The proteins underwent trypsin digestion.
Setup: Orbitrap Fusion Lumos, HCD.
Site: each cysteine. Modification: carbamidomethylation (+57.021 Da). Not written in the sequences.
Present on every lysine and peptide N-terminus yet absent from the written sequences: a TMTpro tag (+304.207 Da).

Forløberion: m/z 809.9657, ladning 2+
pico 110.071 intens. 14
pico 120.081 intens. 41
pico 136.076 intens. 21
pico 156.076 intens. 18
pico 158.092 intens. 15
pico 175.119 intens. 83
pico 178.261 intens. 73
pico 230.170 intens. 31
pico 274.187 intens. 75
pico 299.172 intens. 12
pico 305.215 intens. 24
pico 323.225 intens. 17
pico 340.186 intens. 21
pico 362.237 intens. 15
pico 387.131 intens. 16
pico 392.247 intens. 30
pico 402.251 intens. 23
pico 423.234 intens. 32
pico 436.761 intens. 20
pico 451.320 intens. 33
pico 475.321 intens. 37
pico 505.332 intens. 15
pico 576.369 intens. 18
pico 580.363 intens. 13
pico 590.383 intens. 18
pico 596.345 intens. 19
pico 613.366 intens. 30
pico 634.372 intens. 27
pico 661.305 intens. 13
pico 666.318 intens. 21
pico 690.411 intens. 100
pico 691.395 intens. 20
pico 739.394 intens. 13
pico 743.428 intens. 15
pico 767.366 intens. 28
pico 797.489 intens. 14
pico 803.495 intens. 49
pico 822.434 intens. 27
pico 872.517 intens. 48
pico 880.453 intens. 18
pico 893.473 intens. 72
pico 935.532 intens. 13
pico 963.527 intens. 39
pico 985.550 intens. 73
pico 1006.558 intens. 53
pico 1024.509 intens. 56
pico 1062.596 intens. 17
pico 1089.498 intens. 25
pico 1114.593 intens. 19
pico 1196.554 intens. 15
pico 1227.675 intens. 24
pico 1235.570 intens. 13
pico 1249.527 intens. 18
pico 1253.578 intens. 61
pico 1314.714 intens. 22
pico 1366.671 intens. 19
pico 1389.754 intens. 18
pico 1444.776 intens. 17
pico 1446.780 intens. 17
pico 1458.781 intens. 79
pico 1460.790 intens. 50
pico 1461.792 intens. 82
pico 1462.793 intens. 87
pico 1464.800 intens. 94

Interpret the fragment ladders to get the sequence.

The uncharged mass of the precursor at m/z 809.9657 (2+) is 1617.917 Da.

Stepping through the y ions from the C-terminus, beginning from water plus a proton (19.018):
y1 175.119: +156.101 = R
y2 274.187: +99.068 = V
y ion 613.366: +339.179 = an unread stretch
y ion 797.489: +184.123 = a mass that would fit A + L/I
y ion 985.550: +188.061 = a mass that would fit G + M, or S + T
y ion 1114.593: +129.043 = E
y ion 1227.675: +113.082 = L/I
Final y -> MH+: 391.25 = S with the terminal +304.21

The b series goes from the N-terminus, and its starting value is a proton (1.007):
b1 392.247: +391.240 = S with the terminal +304.21
b2 505.332: +113.085 = L/I
b3 634.372: +129.040 = E
b4 691.395: +57.023 = G
b5 822.434: +131.039 = M
b6 893.473: +71.039 = A
b7 1006.558: +113.085 = L/I

These steps get as far as SLEGMAL[gap 339.179]VR, leaving the gaps open. L is written for L/I.

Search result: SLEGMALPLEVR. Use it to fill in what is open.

Gap 339.179 -> PLE (339.179)
Calculated mass 1617.908 Da; observed 1617.917 Da.

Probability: 0.99
Peak identities: y1-17 (158.092) | y1 (175.119) | y2 (274.187) | cleaved tag (305.215) | internal PLE (340.186) | b1 (392.247) | b2 (505.332) | y5-17 (596.345) | y5 (613.366) | b3 (634.372) | b4 (691.395) | y7 (797.489) | b5 (822.434) | b6 (893.473) | y9 (985.550) | b7 (1006.558) | y10 (1114.593) | y11 (1227.675)
Probable second peptide in the scan: GITNLCVIGGDGSLTGADTFR [z=3] - y3 (423.234) | b2 (475.321) | b3 (576.369) | y6 (666.318) | b4 (690.411) | y7 (767.366) | b5 (803.495) | y8 (880.453) | b6 (963.527) | y10 (1024.509) | b7 (1062.596) | y12 (1196.554) | y13 (1253.578)